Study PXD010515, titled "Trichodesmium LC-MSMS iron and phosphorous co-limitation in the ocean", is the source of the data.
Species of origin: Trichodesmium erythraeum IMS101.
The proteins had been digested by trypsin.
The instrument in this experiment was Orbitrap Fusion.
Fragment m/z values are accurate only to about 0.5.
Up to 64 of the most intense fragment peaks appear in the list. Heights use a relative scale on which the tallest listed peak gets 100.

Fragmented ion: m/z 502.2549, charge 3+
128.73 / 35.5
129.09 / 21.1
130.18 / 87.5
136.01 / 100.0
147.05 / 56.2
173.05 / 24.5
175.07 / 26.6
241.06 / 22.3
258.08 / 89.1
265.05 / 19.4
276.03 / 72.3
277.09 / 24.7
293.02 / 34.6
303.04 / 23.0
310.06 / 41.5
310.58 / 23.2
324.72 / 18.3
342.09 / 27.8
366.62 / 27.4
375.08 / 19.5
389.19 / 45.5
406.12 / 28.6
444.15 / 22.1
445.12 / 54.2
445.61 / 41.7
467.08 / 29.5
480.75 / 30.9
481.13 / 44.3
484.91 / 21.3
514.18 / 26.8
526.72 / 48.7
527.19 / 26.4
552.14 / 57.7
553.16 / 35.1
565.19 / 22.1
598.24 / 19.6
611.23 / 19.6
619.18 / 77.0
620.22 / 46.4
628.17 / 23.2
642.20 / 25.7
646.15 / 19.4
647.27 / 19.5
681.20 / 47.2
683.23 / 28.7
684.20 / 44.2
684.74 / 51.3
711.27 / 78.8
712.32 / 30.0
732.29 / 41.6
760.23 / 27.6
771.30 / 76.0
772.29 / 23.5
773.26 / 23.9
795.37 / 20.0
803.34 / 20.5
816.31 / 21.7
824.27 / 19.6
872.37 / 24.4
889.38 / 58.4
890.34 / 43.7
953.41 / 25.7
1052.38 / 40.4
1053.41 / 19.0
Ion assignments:
ion	m/z
y1	147.05
y2	276.03
y3	389.19
y4	552.14
y5	681.20
y9²⁺	598.24
b3	467.08
b5	711.27
b6	824.27
b7	953.41
y1-H2O	129.09
b2-H2O	293.02
imm. Y	136.01
b5+i	712.32
Peptide: M(ox)YRPFLEYLEK (99%)
Modified residues: oxidation on M1
Monoisotopic mass: 1503.7432 Da
Mass error: -0.2 ppm
Share of listed intensity explained: 27%
Cleavages seen: 8 of 10
Organism: Trichodesmium erythraeum
Order not fixed by the main ion series: M1-Y2, P4-F5